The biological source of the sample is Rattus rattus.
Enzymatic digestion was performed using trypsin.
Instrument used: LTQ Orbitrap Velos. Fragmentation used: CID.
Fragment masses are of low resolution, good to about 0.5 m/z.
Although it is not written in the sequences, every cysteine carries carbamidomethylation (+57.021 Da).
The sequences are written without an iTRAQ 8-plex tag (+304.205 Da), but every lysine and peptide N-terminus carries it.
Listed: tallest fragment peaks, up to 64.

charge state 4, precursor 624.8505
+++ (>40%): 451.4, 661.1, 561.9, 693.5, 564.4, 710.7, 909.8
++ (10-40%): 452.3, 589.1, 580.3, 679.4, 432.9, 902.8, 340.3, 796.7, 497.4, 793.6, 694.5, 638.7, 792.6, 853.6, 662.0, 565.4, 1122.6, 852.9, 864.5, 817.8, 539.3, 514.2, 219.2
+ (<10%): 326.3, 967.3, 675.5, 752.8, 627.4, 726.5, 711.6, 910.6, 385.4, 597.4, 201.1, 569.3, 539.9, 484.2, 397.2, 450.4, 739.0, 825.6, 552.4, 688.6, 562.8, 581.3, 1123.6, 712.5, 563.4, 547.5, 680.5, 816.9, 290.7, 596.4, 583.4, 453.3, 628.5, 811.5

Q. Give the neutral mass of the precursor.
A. It comes to 2495.373 Da, via (m/z − 1.00728) × 4.

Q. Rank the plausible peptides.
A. M[+15.9949]QVNAEEVVVGDLVEIK
Assignment confidence: 99%
Lower-ranked matches: none in contention

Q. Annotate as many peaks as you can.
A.
340.3	b(3)++
432.9	b(5)++
451.4	y(1)
497.4	b(6)++
539.3	y(7)++
552.4	a(2)
561.9	b(7)++
563.4	b(2)-NH3
564.4	y(2)
565.4	y(2) isotope
580.3	b(2)
581.3	b(2) isotope
589.1	y(8)++
638.7	y(9)++
661.1	b(9)++
675.5	y(3)-H2O
679.4	b(3)
680.5	b(3) isotope
693.5	y(3)
694.5	y(3) isotope
710.7	b(10)++
739.0	b(11)++
752.8	y(11)++
792.6	y(4)
793.6	b(4)
796.7	b(12)++
852.9	b(13)++ or y(13)++
864.5	b(5)
902.8	b(14)++
909.8	y(14)++
967.3	b(15)++
1122.6	b(7)
1123.6	b(7) isotope